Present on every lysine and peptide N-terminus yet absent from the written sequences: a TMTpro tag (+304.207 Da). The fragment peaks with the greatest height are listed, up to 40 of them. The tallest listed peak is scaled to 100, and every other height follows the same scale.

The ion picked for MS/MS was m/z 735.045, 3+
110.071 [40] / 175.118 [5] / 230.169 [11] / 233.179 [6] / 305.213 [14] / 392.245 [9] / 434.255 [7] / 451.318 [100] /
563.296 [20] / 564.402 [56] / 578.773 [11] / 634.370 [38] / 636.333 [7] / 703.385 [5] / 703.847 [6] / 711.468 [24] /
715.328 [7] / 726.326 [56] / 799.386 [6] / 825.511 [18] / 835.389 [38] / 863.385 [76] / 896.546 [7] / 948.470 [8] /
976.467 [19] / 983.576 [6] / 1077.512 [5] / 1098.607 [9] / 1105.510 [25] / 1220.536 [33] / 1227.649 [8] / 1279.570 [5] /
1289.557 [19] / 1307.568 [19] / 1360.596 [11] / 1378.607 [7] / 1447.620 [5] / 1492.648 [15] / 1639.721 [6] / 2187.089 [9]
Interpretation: EEM[Dioxidation]HLEDSANFIK
Confidence in the match: 90%
Matched intensity: 84%; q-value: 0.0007; From protein: Sarcoplasmic/endoplasmic reticulum calcium ATPase 2 (Atp2a2, O55143); Residues: 573-585; Species: Mus musculus; Order not fixed by the main ion series: none
Peak labels: 110.071 immonium H | 305.213 cleaved tag | 434.255 b(1) | 451.318 y(1) | 563.296 b(2) | 564.402 y(2) | 711.468 y(3) | 726.326 b(3) | 825.511 y(4) | 835.389 a(4) | 863.385 b(4) | 896.546 y(5) | 948.470 a(5) | 976.467 b(5) | 983.576 y(6) | 1077.512 a(6) | 1098.607 y(7) | 1105.510 b(6) | 1220.536 b(7) | 1227.649 y(8) | 1279.570 a(8) | 1289.557 b(8)-H2O | 1307.568 b(8) | 1360.596 b(9)-H2O | 1378.607 b(9) | 1492.648 b(10) | 1639.721 b(11)

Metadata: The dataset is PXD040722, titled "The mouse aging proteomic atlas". The biological material was derived from Mus musculus. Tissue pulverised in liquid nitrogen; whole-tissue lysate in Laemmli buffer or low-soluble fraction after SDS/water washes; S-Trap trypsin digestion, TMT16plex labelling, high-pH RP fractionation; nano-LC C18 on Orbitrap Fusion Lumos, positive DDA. Sample details: strain: C57BL/6J; genotype: wild type; mixed in run: ages 6, 15, 24 and 30 months. Proteins were proteolysed with trypsin. Instrument = Orbitrap Fusion Lumos.